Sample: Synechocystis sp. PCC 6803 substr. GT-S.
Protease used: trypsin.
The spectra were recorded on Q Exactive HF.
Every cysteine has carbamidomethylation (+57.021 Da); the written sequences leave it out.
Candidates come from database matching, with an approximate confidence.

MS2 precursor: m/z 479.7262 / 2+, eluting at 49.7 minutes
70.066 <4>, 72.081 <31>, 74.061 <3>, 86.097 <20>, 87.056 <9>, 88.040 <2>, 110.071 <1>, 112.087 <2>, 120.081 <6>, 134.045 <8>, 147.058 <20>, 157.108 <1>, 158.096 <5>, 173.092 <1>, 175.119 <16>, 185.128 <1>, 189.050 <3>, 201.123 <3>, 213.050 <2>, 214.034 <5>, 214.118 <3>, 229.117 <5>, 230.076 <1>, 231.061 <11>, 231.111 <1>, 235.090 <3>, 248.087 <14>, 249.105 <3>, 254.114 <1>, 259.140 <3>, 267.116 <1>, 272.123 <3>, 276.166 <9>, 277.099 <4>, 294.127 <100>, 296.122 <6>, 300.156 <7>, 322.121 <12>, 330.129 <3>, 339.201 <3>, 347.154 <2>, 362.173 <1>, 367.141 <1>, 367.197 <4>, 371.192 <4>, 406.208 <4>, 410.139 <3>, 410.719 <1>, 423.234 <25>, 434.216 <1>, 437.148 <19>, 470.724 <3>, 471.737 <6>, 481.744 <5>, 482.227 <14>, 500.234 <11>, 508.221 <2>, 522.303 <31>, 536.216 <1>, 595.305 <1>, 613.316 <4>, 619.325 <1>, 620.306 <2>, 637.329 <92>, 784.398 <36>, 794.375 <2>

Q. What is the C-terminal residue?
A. Arginine (R)

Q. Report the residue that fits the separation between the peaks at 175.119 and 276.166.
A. A gap of 101.047 fits threonine (T), residue mass 101.048.

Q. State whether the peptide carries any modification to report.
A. Yes, the following: carbamylation on the N-terminus.

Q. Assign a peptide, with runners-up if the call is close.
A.
1. [+43.0058]-MFDVFTR, probability 85%

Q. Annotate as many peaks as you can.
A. 72.081 -> imm(V) | 74.061 -> imm(T) | 88.040 -> imm(D) | 112.087 -> imm(R-NH3) | 120.081 -> imm(F) | 147.058 -> a1 | 157.108 -> y1-H2O | 175.119 -> y1 | 259.140 -> y2-NH3 | 276.166 -> y2 | 294.127 -> a2 | 322.121 -> b2 | 362.173 -> internal FDV | 406.208 -> y3-NH3 | 423.234 -> y3 | 437.148 -> b3 | 470.724 -> precursor-H2O^2 | 508.221 -> a4 | 522.303 -> y4 | 536.216 -> b4 | 619.325 -> y5-H2O | 620.306 -> y5-NH3 | 637.329 -> y5 | 784.398 -> y6

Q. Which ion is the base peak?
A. What appears at m/z 294.127 is a2, namely the first 2 residues (MF), charge 1+, minus CO.

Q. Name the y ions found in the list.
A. y1, y2, y3, y4, y5 and y6.

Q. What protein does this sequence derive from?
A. C-phycocyanin beta subunit (cpcB, Q54714), residues 1 to 7.